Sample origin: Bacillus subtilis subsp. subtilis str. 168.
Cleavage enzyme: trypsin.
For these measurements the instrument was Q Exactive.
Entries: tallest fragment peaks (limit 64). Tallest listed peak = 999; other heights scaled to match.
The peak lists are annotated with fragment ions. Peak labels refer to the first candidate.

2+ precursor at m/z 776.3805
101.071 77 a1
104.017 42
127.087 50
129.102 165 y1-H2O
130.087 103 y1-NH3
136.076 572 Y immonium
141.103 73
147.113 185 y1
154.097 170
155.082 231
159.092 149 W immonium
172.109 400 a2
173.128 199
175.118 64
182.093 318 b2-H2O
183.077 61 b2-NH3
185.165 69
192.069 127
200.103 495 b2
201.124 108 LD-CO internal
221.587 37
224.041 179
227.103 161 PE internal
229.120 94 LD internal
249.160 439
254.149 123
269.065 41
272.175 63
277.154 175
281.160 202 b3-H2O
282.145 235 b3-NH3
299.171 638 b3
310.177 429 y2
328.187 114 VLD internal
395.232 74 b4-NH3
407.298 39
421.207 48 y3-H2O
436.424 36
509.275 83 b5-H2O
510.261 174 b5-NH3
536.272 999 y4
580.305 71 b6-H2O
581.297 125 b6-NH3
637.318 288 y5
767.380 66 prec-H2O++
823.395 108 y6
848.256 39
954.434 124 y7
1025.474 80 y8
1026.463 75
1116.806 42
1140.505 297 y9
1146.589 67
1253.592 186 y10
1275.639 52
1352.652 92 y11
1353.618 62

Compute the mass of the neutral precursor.
1550.746 Da, which is the difference m/z − 1.00728 multiplied by 2.

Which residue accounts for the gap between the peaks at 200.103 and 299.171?
The match is valine (V): gap 99.068, residue mass 99.068.

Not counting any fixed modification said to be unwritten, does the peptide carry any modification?
None.

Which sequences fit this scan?
QAVLDAMWTPEYK
Confidence: 0.99

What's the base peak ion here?
The ion at m/z 536.272 is y4, corresponding to the last 4 residues (PEYK), charge 1+.

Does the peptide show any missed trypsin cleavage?
Zero.

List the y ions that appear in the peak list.
y1, y2, y4, y5, y6, y7, y8, y9, y10 and y11.

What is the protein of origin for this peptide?
NAD-dependent malic enzyme 2 (maeA, P45868), residues 565 to 577.